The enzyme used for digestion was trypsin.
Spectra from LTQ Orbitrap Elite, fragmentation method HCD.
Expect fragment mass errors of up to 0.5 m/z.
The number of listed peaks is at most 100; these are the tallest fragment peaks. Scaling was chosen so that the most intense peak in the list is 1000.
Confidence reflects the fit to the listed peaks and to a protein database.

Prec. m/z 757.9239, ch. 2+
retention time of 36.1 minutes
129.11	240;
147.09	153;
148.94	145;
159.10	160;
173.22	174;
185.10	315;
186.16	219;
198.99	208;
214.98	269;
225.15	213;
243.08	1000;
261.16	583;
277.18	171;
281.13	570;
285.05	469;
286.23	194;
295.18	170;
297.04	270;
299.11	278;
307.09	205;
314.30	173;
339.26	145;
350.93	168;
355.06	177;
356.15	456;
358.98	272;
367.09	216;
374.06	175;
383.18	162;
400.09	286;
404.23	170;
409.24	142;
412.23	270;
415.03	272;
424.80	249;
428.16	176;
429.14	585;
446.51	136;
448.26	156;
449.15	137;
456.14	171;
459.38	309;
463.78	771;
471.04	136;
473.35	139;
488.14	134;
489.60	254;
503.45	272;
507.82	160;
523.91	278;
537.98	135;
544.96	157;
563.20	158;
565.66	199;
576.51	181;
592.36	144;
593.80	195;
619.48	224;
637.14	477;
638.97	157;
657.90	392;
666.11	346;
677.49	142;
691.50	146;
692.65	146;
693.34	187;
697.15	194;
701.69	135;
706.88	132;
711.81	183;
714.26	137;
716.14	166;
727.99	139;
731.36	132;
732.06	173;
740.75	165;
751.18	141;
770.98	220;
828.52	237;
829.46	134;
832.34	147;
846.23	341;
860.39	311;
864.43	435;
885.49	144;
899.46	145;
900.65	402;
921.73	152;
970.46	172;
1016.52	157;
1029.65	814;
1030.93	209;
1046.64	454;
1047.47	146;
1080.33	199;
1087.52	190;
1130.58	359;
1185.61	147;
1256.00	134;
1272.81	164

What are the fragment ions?
147.09  y1
261.16  y2
846.23  y7
1046.64  y9
523.91  y9(2+)
1272.81  y11
637.14  y11(2+)
243.08  b2
356.15  b3
225.15  b2-H2O
1047.47  y9 iso1

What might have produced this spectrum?
LEIISLVKENDNK
Assignment confidence: high

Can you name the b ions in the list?
b2 and b3.

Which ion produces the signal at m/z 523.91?
The peak at m/z 523.91 is y9(2+): the last 9 residues (SLVKENDNK), charge 2+.